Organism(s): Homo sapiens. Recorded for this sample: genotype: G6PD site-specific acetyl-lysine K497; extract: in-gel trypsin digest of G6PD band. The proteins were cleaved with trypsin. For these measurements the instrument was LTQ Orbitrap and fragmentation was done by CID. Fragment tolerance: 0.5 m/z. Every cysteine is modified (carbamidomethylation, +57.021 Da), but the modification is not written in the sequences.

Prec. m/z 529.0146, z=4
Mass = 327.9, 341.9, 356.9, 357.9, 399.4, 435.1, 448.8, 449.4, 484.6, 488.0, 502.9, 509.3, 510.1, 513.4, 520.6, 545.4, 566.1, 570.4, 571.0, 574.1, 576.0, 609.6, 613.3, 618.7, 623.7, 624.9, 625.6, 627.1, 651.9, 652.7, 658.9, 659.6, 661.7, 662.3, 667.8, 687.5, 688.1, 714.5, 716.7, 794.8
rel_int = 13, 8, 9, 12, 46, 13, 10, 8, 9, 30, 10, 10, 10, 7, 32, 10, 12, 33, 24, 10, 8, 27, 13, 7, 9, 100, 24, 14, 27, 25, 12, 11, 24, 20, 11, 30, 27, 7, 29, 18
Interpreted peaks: -
What it could be: none found